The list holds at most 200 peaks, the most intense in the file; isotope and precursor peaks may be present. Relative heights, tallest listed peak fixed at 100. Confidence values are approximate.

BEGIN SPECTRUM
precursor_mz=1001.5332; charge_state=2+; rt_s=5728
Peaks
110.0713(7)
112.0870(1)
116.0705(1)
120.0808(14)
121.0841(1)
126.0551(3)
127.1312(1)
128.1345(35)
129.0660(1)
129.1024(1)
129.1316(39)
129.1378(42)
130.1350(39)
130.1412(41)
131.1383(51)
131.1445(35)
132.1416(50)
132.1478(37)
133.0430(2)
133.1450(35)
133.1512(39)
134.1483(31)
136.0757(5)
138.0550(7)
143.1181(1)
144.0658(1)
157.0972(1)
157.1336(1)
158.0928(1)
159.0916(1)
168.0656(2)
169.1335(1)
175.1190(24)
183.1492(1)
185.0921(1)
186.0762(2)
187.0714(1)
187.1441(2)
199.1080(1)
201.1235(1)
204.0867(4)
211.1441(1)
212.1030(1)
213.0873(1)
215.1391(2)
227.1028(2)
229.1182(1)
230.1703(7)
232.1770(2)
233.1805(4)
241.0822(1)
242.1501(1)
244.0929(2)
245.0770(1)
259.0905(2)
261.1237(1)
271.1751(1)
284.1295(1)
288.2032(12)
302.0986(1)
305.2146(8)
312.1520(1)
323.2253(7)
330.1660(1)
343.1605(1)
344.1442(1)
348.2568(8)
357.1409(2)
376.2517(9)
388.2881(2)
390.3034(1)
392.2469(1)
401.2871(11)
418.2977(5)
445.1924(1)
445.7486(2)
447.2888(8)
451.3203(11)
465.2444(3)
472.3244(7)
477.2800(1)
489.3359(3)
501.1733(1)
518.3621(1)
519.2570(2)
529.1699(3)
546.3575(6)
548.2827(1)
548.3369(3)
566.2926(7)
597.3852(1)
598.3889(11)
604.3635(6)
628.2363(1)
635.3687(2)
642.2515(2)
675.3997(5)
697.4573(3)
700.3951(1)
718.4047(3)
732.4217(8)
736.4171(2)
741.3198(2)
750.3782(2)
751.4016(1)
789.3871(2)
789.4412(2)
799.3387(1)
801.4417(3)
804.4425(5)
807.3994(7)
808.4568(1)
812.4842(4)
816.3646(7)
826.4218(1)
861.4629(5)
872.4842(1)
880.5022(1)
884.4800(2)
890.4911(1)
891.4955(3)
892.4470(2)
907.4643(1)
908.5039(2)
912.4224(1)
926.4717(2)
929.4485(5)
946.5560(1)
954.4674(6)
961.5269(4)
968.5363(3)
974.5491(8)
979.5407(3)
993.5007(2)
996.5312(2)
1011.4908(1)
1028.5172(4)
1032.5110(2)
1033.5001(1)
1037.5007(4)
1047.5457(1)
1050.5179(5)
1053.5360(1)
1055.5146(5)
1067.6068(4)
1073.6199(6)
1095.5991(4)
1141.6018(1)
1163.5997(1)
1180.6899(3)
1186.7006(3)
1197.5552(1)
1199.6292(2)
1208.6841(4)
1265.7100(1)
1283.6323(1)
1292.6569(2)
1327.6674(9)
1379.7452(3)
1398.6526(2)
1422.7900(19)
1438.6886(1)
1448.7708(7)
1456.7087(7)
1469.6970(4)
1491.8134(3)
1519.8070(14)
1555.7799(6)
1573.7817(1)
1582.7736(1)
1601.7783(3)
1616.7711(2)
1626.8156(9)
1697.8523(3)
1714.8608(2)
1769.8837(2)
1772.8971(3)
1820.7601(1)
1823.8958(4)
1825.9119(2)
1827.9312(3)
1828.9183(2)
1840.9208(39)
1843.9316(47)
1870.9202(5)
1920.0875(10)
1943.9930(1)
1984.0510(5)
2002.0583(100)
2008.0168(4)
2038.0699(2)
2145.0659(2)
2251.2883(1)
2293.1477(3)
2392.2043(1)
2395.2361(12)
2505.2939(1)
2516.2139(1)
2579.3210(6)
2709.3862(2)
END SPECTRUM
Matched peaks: 175.1190 -> y1 +R, 288.2032 -> y2 +I, 1327.6674 -> y11, 1456.7087 -> y12 +E, 418.2977 -> b1 +[TMTpro]-L, 546.3575 -> b2 +Q, 675.3997 -> b3 +E, 804.4425 -> b4 +E, 1714.8608 -> b12, 158.0928 -> y1-NH3, 271.1751 -> y2-NH3, 1438.6886 -> y12-H2O, 1697.8523 -> b12-NH3, 390.3034 -> a1, 518.3621 -> a2, 2002.0583 -> precursor, 110.0713 -> immonium H, 112.0870 -> immonium R-NH3, 305.2146 -> tag ion, 127.1312 -> tag reporter, 128.1345 -> tag reporter, 129.1316 -> tag reporter, 129.1378 -> tag reporter, 130.1350 -> tag reporter, 130.1412 -> tag reporter, 131.1383 -> tag reporter, 131.1445 -> tag reporter, 132.1416 -> tag reporter, 132.1478 -> tag reporter, 133.1450 -> tag reporter, 133.1512 -> tag reporter, 134.1483 -> tag reporter
Likeliest peptide: [TMTpro]-LQEEELLATHMDIR
Confidence: good, 90%
Modified residues: a TMTpro tag on the N-terminus
Chemical formula: C80[13C]7H145N21[15N]2O28S
Calculated mass: 2001.0526 Da
Mass error: -0.4 ppm
Intensity explained: 52%
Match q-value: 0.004
Order taken from the database: E5-D12

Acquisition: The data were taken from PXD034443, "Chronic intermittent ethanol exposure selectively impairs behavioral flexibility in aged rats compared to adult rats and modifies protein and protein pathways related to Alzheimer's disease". Organism: Rattus norvegicus. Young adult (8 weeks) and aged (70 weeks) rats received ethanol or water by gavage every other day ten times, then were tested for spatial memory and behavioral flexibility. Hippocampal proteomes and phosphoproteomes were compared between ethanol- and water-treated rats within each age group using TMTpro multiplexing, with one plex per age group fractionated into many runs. Conditions of this sample: material: hippocampus; time: aged (70 weeks old at start); tmt mix: ethanol gavage and water gavage rats; fraction: 20. Enzymatic digestion was performed using trypsin. Which instrument? Q Exactive HF.